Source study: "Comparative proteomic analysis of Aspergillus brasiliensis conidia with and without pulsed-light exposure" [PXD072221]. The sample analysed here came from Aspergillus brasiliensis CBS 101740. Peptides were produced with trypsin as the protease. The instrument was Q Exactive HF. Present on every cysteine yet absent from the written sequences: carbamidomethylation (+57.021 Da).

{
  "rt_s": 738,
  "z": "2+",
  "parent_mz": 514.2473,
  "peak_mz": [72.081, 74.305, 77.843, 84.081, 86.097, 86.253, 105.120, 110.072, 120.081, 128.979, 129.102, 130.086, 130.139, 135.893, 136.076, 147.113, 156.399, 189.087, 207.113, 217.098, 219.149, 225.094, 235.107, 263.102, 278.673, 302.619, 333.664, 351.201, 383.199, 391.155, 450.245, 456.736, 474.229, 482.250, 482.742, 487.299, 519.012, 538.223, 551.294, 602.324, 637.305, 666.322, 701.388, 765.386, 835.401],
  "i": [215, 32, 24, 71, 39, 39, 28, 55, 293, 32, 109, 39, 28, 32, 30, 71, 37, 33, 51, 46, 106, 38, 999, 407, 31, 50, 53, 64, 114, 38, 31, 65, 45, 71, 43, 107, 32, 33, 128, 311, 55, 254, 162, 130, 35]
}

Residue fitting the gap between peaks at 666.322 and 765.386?
The gap equals 99.064 and corresponds to valine (V), which has a residue mass of 99.068.

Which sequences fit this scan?
DFVDTM[Oxidation]RK
Confidence: 0.99
Other contenders: none

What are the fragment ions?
[(235.107, "a2"), (263.102, "b2"), (602.324, "y5-CH4SO"), (120.081, "Imm-F"), (666.322, "y5"), (72.081, "Imm-V"), (701.388, "y6-CH4SO"), (765.386, "y6"), (551.294, "y4"), (383.199, "y6++"), (129.102, "y1-H2O"), (487.299, "y4-CH4SO"), (147.113, "y1"), (482.250, "parent-CH4SO++"), (84.081, "Imm-K-NH3"), (456.736, "y7++"), (351.201, "y6-CH4SO++"), (333.664, "y5++"), (130.086, "y1-NH3"), (450.245, "y3")]

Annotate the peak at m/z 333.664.
m/z 333.664 corresponds to y5++, i.e. the last 5 residues (DTMRK), charge 2+.

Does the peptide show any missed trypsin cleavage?
1 (after R7).